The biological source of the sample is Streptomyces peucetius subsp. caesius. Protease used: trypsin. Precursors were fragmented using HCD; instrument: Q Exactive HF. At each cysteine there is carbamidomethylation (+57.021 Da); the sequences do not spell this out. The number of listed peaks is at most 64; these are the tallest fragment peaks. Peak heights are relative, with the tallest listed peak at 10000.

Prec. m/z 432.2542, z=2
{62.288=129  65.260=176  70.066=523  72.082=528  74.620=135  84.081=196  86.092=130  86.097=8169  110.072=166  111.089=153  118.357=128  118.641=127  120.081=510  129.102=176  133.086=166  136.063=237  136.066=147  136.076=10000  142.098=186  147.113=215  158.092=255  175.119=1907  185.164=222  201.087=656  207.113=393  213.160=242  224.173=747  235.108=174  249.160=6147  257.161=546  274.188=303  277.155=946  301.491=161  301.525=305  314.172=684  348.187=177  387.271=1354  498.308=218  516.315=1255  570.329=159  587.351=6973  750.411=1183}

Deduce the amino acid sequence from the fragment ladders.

The precursor's neutral mass is 862.494 Da, given m/z 432.2542 and charge 2+.

The y series goes from the C-terminus, and its starting value is water plus a proton (19.018):
y1 175.119: +156.101 = R
y2 274.188: +99.069 = V
y3 387.271: +113.083 = L/I
y4 516.315: +129.044 = E
y5 587.351: +71.036 = A
y6 750.411: +163.060 = Y
Remaining mass between the last y ion and MH+: 113.09 = L/I

The matching sequence is LYAELVR, which has a calculated mass of 862.491 Da. The steps do not tell L from I, so the letters chosen there are not shown by the ladders.

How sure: 0.99
Interpreted peaks: 175.12 [y1], 274.19 [y2], 387.27 [y3], 516.32 [y4], 587.35 [y5], 750.41 [y6], 277.16 [b2], 158.09 [y1-NH3], 257.16 [y2-NH3], 498.31 [y4-H2O], 570.33 [y5-NH3], 249.16 [a2], 185.16 [int(LV-CO)], 201.09 [int(AE)], 207.11 [int(YA-CO)], 213.16 [int(LV)], 235.11 [int(YA)], 314.17 [int(AEL)], 72.08 [Imm-V], 86.10 [Imm-L/I], 136.08 [Imm-Y]